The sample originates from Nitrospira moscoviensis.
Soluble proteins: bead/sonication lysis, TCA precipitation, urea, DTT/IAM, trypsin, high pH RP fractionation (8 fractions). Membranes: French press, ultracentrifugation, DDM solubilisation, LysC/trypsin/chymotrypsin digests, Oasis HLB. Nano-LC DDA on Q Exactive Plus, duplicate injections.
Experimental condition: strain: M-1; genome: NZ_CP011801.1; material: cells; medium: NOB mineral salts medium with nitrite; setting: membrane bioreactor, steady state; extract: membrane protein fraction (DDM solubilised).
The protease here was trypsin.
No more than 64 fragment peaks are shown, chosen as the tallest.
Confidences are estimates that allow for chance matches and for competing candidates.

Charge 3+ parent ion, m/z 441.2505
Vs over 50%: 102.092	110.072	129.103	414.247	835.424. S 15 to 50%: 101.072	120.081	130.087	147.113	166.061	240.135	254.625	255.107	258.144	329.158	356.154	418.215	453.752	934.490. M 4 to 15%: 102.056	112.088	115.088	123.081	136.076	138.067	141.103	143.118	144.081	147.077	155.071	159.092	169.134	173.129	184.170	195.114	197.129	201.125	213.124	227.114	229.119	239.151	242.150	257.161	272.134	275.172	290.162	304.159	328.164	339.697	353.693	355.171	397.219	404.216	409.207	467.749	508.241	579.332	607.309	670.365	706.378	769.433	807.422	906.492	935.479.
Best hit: (fo)-HWRVVEVIQK (confidence 0.85)
Molecular formula: C61H96N18O15 | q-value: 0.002 | Taxon: Nitrospira moscoviensis | Observed mass: 1320.730 Da
Peak identities:
- 147.113: y1
- 275.172: y2
- 166.061: b1
- 508.241: b3
- 254.625: b3^2
- 607.309: b4
- 304.159: b4^2
- 706.378: b5
- 353.693: b5^2
- 835.424: b6
- 418.215: b6^2
- 934.490: b7
- 467.749: b7^2
- 129.103: y1-H2O
- 130.087: y1-NH3
- 257.161: y2-H2O
- 258.144: y2-NH3
- 409.207: b6-H2O^2
- 138.067: a1
- 807.422: a6
- 906.492: a7
- 101.072: Imm-Q
- 102.056: Imm-E
- 110.072: Imm-H
- 112.088: Imm-R-NH3
- 159.092: Imm-W